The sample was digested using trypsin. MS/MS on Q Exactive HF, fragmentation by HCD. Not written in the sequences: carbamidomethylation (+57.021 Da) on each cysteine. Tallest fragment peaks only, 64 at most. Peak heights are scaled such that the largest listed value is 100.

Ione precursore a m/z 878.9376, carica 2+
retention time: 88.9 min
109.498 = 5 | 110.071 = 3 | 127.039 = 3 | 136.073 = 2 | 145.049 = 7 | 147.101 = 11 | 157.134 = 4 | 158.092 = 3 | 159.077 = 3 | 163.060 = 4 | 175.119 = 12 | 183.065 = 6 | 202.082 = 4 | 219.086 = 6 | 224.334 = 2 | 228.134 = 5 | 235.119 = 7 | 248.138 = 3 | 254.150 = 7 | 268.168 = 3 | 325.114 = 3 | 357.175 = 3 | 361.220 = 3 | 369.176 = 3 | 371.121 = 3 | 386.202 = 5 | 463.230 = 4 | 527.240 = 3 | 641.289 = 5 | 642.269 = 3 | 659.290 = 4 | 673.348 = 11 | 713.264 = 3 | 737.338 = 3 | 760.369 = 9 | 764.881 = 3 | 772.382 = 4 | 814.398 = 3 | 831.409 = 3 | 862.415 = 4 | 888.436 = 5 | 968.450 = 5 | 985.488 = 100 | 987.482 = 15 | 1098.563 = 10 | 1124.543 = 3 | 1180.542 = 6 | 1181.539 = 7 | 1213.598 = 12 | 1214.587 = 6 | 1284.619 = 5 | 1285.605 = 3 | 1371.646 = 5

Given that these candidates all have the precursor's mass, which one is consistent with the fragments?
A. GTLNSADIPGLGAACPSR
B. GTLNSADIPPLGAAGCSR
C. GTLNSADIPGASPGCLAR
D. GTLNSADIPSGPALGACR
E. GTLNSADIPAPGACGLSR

Answer: C (GTLNSADIPGASPGCLAR). b and y ions matched to peaks: 12 for A, 11 for B, 14 for C, 11 for D and 11 for E.

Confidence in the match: 0.99
Marked peaks: 985.488 y10, 175.119 y1, 1213.598 y12, 673.348 y6, 1098.563 y11, 760.369 y7, 254.150 b3-H2O, 888.436 y9, 641.289 b7-H2O, 228.134 internal LN, 1284.619 y13, 1371.646 y14, 386.202 b4, 968.450 y10-NH3, 202.082 internal NS, 659.290 b7, 772.382 b8, 158.092 y1-NH3, 369.176 b4-NH3, 814.398 y8-NH3, 527.240 b6-NH3, 831.409 y8, 642.269 b7-NH3, 159.077 b2